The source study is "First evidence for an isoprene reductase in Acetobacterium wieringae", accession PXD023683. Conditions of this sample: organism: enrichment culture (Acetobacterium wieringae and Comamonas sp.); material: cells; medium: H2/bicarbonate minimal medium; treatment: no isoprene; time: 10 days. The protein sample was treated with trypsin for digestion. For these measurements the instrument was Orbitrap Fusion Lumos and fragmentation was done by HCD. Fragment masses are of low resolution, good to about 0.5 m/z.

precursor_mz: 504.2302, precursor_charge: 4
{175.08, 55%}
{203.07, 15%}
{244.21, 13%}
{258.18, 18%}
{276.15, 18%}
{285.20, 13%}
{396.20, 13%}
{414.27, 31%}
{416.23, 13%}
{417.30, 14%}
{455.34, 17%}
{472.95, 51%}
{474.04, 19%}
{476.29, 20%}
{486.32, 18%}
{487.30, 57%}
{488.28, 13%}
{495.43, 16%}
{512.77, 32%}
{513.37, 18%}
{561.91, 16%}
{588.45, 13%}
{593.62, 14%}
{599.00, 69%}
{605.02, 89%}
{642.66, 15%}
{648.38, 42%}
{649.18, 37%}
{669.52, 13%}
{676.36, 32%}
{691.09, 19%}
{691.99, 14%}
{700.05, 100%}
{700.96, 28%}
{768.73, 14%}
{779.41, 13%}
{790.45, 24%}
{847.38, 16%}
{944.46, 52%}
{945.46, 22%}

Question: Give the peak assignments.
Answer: 276.15 y2 +EK; 476.29 y4 +AE; 676.36 y6 +AE; 790.45 y7 +N; 847.38 y8 +G; 944.46 y9 +P; 472.95 y9 2+; 700.05 y13 2+; 768.73 y14 2+ +H; 512.77 y14 3+; 561.91 y15 3+ +F; 605.02 y16 3+ +E; 648.38 y17 3+ +M; 203.07 b2 +AM; 258.18 y2-H2O; 175.08 a2; 945.46 y9 13C

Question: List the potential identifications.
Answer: AMEFHPDKNPGNAEAEEK [0.99]

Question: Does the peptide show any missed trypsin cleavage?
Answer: 1 skipped, after K8.

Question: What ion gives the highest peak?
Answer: At m/z 700.05 the ion is y13 2+, which denotes the last 13 residues (PDKNPGNAEAEEK), charge 2+.

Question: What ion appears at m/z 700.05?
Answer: Peak m/z 700.05 -> y13 2+: the last 13 residues (PDKNPGNAEAEEK), charge 2+.

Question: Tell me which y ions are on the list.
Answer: y2, y4, y6, y7, y8, y9, y13, y14, y15, y16 and y17.